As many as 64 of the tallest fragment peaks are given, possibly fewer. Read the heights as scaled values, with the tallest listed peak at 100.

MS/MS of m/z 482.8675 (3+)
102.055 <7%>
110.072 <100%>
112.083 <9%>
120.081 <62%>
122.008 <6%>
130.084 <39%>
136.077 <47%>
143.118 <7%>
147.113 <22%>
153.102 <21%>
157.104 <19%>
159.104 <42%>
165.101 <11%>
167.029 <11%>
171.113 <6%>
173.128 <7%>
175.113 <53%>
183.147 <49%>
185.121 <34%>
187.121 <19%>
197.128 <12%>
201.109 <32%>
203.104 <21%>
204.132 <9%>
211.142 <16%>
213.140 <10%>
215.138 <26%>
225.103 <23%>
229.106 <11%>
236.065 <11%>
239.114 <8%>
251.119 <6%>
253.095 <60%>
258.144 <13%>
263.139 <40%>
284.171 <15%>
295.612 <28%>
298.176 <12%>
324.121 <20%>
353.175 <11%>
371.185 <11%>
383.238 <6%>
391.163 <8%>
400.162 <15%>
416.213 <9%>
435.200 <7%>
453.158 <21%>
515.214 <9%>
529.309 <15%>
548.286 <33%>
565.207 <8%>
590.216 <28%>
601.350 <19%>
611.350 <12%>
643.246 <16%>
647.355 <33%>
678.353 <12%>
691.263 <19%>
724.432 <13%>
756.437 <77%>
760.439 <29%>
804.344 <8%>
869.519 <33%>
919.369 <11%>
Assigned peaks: y3 453.158 | y4 590.216 | y4^2 295.612 | y5 691.263 | y6 804.344 | y7 919.369 | b2 253.095 | b3 400.162 | b5 643.246 | y8-H2O^2 515.214 | int. FQD 391.163 | immonium E 102.055 | immonium H 110.072 | immonium F 120.081
Interpretation: DHFQDLTHEC[+45.9877]R, probability 0.99
Mods: methylthio (MMTS) blocking on C10; Precursor mass error: -0.7 ppm; Explained intensity: 28%; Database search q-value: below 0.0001
Probably co-isolated: TTLVIMER [z=2] - b2 203.104 | y3 435.200 | y4 548.286 | y5 647.355 | y6 760.439

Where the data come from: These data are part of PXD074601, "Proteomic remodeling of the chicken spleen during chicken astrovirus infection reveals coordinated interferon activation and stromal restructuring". The sample was taken from Gallus gallus. Recorded for this sample: strain: specific-pathogen-free White Leghorn; material: spleen; time: 4 days post-infection. Digestion protease: trypsin. The mass spectrometer used for acquisition was Q Exactive.